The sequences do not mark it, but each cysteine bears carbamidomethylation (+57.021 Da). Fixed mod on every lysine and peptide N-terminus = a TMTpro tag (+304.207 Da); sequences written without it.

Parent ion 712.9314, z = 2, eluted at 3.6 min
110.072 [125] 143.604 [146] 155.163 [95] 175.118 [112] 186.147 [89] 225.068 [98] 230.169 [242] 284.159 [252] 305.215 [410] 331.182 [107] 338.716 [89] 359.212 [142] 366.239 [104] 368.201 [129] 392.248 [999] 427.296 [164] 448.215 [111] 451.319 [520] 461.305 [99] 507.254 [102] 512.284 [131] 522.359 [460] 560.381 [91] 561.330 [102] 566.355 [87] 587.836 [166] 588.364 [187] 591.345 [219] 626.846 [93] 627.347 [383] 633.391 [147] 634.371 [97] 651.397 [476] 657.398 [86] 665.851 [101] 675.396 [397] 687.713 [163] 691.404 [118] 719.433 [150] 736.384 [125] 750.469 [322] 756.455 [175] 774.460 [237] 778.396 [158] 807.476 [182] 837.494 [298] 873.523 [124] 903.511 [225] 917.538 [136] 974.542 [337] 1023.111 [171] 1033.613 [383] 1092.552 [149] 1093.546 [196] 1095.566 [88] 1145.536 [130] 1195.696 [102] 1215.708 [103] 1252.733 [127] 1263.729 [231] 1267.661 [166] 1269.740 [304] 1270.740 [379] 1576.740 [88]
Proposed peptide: SPVSVEAK
Assignment confidence: 99%
Runners-up: none
Elemental formula: C51[13C]14H111N11[15N]4O19
Monoisotopic mass: 1423.8532 Da
Precursor error: -3.5 ppm
Explained intensity: 49%
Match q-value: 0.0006
From protein: Tenascin-X (TNXB, P22105)
Residues the ladder does not order: P2-V3
Peak identities:
y1 451.319
y2 522.359
y3 651.397
y4 750.469
y5 837.494
y7 1033.613
b1 392.248
b3 588.364
b4 675.396
b5 774.460
b6 903.511
b7 974.542
y3-H2O 633.391
y3-NH3 634.371
b4-H2O 657.398
b5-H2O 756.455
a2 461.305
a3 560.381
PVS internal 284.159
intact tag 305.215

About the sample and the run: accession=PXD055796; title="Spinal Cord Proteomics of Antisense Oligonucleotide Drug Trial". Sample origin: Homo sapiens. Experimental condition: run type: fraction series; material: spinal cord tissue; extract: high-pH reversed-phase peptide fraction; fraction: 86. Protease: trypsin. MS/MS on Orbitrap Astral, fragmentation by HCD.